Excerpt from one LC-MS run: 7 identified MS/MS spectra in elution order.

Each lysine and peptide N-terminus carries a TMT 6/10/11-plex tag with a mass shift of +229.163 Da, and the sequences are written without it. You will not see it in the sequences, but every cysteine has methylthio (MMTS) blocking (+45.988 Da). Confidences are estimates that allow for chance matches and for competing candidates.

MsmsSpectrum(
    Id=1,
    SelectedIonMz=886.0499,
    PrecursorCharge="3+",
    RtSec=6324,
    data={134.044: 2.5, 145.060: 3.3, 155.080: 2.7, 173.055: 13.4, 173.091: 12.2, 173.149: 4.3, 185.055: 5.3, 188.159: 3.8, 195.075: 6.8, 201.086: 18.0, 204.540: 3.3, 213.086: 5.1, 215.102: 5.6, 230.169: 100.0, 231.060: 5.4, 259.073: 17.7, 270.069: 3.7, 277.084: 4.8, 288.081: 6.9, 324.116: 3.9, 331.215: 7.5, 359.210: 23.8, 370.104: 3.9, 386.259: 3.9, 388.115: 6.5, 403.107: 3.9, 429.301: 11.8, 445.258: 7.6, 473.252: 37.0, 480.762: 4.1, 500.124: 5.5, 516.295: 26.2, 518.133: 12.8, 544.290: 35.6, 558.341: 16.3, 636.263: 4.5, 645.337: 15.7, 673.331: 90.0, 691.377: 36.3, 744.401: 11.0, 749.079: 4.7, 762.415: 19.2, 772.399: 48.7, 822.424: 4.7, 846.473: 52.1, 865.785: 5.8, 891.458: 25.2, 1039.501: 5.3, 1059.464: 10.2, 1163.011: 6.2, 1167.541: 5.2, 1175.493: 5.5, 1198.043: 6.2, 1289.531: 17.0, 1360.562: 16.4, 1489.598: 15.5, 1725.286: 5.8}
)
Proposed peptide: ENAEVDGDDDAEEM(+15.99)EAKAED - 0.99
Intensity explained: 79%
Organism: Mus musculus
Measured neutral mass: 2655.128 Da
Fragment ions:
134.044: y1+
691.377: y4+
762.415: y5+
891.458: y6+
1167.541: y8+
359.210: b1+
473.252: b2+
544.290: b3+
673.331: b4+
772.399: b5+
1059.464: b8+
1289.531: b10+
1360.562: b11+
1489.598: b12+
744.401: y5-H2O+
331.215: a1+
445.258: a2+
516.295: a3+
645.337: a4+
145.060: internal DG-CO
173.055: internal DG
173.091: internal AE-CO
201.086: internal AE
215.102: internal VD
231.060: internal DD
259.073: internal EM(+15.99)-H2O
277.084: internal EM(+15.99)
288.081: internal DGD
403.107: internal DGDD
429.301: internal AK
558.341: internal EAK
230.169: tag ion

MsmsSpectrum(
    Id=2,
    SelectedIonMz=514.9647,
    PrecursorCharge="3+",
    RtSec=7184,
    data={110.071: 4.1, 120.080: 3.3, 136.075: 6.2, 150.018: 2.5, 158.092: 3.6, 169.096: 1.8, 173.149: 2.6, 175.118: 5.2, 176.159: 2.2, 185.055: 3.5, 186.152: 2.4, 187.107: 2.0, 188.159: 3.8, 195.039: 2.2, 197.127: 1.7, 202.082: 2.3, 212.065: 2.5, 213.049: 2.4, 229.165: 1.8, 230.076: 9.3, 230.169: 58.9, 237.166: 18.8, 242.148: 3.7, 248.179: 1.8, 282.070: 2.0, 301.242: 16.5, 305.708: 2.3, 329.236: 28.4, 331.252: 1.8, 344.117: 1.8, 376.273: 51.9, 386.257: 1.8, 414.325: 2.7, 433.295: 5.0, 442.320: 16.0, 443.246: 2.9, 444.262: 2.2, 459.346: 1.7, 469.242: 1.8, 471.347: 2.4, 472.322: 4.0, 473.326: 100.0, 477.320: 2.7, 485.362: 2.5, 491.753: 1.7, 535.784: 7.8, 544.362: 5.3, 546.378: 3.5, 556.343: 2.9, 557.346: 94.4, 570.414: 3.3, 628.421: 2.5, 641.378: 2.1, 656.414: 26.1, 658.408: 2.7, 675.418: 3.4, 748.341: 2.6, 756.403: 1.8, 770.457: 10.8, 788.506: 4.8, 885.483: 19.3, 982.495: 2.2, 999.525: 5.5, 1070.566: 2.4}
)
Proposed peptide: VLDVNDNAPK - 0.99
Intensity explained: 80%
Measured neutral mass: 1541.872 Da
Fragment ions:
376.273: y1+
473.326: y2+
237.166: y2++
544.362: y3+
658.408: y4+
329.236: b1+
442.320: b2+
557.346: b3+
656.414: b4+
770.457: b5+
885.483: b6+
999.525: b7+
1070.566: b8+
641.378: y4-NH3+
756.403: y5-NH3+
982.495: b7-NH3+
301.242: a1+
414.325: a2+
628.421: a4+
169.096: internal AP
202.082: internal ND-CO
230.076: internal ND
344.117: internal NDN
230.169: tag ion

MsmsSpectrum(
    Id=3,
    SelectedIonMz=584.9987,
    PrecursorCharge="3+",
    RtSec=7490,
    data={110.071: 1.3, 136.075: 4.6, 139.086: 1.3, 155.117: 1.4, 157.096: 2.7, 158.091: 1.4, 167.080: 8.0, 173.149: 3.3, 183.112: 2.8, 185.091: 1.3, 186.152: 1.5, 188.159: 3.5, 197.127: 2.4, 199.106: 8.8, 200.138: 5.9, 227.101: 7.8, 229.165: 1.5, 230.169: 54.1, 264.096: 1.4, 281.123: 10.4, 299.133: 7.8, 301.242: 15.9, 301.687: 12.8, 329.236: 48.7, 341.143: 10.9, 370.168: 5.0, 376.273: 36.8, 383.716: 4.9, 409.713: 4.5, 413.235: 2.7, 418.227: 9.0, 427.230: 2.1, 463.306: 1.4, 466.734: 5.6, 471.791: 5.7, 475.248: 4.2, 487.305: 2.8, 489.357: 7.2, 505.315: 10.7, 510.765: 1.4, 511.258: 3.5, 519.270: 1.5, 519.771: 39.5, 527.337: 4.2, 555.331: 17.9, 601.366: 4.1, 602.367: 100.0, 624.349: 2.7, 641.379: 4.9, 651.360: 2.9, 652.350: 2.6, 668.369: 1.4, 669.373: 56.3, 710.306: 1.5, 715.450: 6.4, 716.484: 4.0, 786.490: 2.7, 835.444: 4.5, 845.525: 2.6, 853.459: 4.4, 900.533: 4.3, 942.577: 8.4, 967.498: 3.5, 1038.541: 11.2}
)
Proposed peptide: VPENPSNALPEK - 0.99
Intensity explained: 76%
Organism: Rattus norvegicus
Measured neutral mass: 1751.974 Da
Fragment ions:
376.273: y1+
505.315: y2+
602.367: y3+
301.687: y3++
715.450: y4+
786.490: y5+
900.533: y6+
329.236: b1+
555.331: b3+
669.373: b4+
853.459: b6+
967.498: b7+
1038.541: b8+
487.305: y2-H2O+
651.360: b4-H2O+
652.350: b4-NH3+
835.444: b6-H2O+
301.242: a1+
527.337: a3+
641.379: a4+
157.096: internal PS-CO
167.080: internal PS-H2O
185.091: internal PS
199.106: internal PE-CO
227.101: internal PE
281.123: internal NPS-H2O
299.133: internal NPS
341.143: internal PEN
370.168: internal PSNA
230.169: tag ion

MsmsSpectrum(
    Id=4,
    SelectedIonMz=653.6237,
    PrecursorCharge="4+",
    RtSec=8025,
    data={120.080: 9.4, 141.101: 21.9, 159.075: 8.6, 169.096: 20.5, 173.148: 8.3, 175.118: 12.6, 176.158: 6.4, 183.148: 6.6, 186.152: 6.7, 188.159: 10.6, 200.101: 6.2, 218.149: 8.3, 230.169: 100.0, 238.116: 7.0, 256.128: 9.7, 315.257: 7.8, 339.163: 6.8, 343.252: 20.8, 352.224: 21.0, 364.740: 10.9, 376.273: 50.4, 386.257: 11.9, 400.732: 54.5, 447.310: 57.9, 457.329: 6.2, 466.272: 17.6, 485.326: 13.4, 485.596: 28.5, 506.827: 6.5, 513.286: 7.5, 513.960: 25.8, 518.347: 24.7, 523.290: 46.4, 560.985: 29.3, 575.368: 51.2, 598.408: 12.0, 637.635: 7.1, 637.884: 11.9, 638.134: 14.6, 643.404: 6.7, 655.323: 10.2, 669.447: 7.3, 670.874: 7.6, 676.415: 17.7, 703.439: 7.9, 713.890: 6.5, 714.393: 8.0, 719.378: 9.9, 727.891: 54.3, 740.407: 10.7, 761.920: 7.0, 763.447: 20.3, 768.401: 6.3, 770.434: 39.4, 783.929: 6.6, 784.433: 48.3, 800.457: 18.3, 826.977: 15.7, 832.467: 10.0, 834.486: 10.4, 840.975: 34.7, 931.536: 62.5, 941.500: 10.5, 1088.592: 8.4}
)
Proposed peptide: LWRDGRGAAQNIIPASTGAAK - 0.99
Intensity explained: 70%
Measured neutral mass: 2610.466 Da
Fragment ions:
376.273: y1+
447.310: y2+
518.347: y3+
575.368: y4+
676.415: y5+
763.447: y6+
834.486: y7+
931.536: y8+
466.272: y8++
343.252: b1+
800.457: b4+
400.732: b4++
670.874: b10++
727.891: b11++
485.596: b11+++
784.433: b12++
523.290: b12+++
840.975: b13++
560.985: b13+++
719.378: b11-NH3++
832.467: b13-NH3++
315.257: a1+
141.101: internal PA-CO
159.075: internal AS
169.096: internal PA
200.101: internal AQ
238.116: internal PAS-H2O
256.128: internal PAS
230.169: tag ion

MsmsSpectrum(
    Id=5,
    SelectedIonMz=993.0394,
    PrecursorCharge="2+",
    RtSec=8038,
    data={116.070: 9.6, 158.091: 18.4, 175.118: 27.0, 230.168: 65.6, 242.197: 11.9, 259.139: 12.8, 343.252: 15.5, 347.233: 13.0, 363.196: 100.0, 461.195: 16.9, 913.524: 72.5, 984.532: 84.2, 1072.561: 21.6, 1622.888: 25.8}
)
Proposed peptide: IGRIEDVTPIPSDSTR - 0.90
Intensity explained: 93%
Measured neutral mass: 1984.064 Da
Fragment ions:
175.118: y1+
363.196: y3+
1072.561: y10+
343.252: b1+
913.524: b6+
1622.888: b13+
158.091: y1-NH3+
259.139: y2-NH3+
461.195: y4-NH3+
984.532: prec-NH3++
230.168: tag ion

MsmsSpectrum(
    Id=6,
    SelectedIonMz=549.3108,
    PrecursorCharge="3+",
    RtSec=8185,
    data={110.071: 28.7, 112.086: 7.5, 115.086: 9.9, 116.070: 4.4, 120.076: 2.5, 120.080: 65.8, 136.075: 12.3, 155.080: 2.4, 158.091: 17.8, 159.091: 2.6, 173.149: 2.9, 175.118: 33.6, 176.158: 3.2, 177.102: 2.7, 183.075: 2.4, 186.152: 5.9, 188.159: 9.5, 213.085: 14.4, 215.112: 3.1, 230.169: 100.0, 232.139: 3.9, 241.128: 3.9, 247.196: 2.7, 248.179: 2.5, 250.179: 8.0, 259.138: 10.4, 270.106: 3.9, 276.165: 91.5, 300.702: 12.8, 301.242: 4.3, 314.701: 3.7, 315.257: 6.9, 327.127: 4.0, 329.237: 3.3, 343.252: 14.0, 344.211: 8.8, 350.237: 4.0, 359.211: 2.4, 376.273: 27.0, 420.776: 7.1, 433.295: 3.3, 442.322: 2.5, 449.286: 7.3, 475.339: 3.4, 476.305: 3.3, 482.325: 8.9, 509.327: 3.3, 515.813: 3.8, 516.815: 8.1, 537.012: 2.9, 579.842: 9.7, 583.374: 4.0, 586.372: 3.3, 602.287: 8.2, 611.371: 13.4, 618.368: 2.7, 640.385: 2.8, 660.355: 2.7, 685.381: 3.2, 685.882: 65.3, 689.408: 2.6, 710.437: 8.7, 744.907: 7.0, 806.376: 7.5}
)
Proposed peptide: IREVLGFGGPDTR - 0.99
Intensity explained: 70%
Measured neutral mass: 1644.911 Da
Fragment ions:
175.118: y1+
276.165: y2+
602.287: y6+
806.376: y8+
343.252: b1+
250.179: b2++
314.701: b3++
420.776: b5++
449.286: b6++
579.842: b9++
685.882: b11++
158.091: y1-NH3+
259.138: y2-NH3+
482.325: b2-NH3+
611.371: b3-NH3+
710.437: b4-NH3+
315.257: a1+
155.080: internal GP
213.085: internal PD
270.106: internal GPD
327.127: internal GGPD
112.086: Imm-R-NH3
120.080: Imm-F
230.169: tag ion

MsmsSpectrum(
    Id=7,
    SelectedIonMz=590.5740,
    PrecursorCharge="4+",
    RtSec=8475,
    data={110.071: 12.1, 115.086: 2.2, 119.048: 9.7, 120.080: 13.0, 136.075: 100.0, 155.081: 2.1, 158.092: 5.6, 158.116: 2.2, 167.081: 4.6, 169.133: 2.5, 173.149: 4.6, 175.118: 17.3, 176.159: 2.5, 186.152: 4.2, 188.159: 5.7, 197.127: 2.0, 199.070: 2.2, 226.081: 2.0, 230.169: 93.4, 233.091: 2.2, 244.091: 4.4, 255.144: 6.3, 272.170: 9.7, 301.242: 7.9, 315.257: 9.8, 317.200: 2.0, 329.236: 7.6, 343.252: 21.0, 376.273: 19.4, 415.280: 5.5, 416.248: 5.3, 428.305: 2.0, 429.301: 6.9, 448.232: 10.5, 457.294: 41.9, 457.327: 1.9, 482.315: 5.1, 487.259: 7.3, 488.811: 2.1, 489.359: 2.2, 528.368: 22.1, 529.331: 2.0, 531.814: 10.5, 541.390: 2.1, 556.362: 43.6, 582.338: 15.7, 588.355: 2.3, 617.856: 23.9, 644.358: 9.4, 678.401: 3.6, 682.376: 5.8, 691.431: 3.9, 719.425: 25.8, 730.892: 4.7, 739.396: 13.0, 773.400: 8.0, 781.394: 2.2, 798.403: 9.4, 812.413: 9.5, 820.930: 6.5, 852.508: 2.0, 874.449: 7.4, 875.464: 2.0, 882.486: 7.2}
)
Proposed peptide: INVYYNEATGNKYVPR - 0.99
Intensity explained: 72%
Measured neutral mass: 2358.267 Da
Fragment ions:
175.118: y1+
272.170: y2+
531.814: y7++
582.338: y8++
617.856: y9++
682.376: y10++
739.396: y11++
820.930: y12++
343.252: b1+
457.294: b2+
556.362: b3+
719.425: b4+
882.486: b5+
158.092: y1-NH3+
255.144: y2-NH3+
812.413: y12-NH3++
315.257: a1+
429.301: a2+
528.368: a3+
691.431: a4+
169.133: internal VP-CO
197.127: internal VP
226.081: internal NE-H2O
244.091: internal NE
136.075: Imm-Y
230.169: tag ion

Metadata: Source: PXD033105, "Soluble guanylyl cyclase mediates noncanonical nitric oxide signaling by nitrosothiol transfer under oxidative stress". The study's record names Mus musculus and Rattus norvegicus. The enzyme used for digestion was trypsin. Data acquired on Q Exactive HF.